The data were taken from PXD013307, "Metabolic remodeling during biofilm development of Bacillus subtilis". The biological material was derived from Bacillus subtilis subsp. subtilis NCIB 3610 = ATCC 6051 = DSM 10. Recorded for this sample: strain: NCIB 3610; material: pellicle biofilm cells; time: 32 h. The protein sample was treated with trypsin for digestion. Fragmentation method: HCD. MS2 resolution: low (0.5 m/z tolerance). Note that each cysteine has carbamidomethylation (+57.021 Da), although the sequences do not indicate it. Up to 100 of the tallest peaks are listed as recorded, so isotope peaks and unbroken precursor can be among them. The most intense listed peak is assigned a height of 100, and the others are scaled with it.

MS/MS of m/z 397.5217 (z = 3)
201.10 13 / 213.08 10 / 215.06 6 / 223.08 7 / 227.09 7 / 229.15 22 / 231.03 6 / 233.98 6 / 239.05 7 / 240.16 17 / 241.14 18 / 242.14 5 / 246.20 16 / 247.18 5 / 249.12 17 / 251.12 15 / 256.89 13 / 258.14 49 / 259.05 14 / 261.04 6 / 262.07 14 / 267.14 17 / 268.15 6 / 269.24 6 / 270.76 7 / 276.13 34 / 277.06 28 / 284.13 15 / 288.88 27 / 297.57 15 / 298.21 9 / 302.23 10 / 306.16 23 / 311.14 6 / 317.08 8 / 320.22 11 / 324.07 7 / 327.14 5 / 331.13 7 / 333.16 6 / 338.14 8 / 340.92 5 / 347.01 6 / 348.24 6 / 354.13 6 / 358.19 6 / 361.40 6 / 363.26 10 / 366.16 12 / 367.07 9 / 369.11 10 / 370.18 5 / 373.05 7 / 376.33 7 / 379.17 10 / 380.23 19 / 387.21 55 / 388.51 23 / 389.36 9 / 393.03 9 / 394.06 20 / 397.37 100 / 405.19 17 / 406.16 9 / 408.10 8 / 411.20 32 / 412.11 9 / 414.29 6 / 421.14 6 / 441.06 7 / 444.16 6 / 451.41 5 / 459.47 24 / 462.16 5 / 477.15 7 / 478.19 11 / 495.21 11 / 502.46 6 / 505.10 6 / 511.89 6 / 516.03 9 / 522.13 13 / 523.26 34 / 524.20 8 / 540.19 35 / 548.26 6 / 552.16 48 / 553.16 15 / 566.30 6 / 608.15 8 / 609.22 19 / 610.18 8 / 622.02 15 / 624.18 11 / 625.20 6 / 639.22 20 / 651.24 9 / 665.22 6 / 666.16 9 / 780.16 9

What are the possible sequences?
#1 CIHEVFEEK | confident

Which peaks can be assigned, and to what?
| m/z | ion |
|---|---|
| 270.76 | b4(2+) |
| 276.13 | y2 |
| 320.22 | b5(2+) |
| 394.06 | b6(2+) |
| 405.19 | y3 |
| 411.20 | b3 |
| 412.11 | b3 iso1 |
| 459.47 | y7(2+) |
| 540.19 | b4 |
| 552.16 | y4 |
| 553.16 | y4 iso1 |
| 639.22 | b5 |
| 651.24 | y5 |

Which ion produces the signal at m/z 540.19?
At m/z 540.19: b4, corresponding to the first 4 residues (CIHE), charge 1+.

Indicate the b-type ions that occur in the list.
b3, b4, b5 and b6.

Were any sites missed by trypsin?
None.